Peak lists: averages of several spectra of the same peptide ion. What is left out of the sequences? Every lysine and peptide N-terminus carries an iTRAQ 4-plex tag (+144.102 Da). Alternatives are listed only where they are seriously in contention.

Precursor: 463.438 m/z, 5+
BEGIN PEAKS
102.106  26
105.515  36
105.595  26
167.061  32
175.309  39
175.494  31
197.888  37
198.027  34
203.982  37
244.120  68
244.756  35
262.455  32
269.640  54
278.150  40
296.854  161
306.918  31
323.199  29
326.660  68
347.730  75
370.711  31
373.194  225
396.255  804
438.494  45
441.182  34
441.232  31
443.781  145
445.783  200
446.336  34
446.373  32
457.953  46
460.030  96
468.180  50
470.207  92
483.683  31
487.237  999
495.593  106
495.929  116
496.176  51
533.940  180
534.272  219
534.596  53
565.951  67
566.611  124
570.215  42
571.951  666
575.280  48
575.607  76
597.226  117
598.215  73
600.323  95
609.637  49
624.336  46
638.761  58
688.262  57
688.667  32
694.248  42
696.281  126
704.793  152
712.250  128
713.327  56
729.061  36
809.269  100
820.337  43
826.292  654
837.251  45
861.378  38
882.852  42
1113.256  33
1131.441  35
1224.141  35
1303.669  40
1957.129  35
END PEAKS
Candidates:
1. NNNLNDTHNEDPPMKK (high)
Mods: only the fixed ones | Chemical formula: C88[13C]9H157N28[15N]3O32S | Share of listed intensity explained: 54% | Backbone bonds with an ion: 8 of 15 | Order not fixed by the main ion series: N1-N2, T7-D11, M14-K16
What each peak is: b3 = 487.237, y4++ = 396.255, y12+++ = 571.951, b2 = 373.194, y11+++ iso1 = 534.272, y11+++ = 533.940, y5+++ = 296.854, b11-NH3++ = 704.793, y10+++ iso1 = 495.929, y10+++ = 495.593, p-NH3^5 = 460.030, b4 = 600.323, b3-NH3 = 470.207, y3++ = 347.730, int HNED = 496.176, int NDTH = 468.180, y13+++ = 609.637, int DPPM = 441.182

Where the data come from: Species: Plasmodium falciparum. Precursor fragmentation: HCD.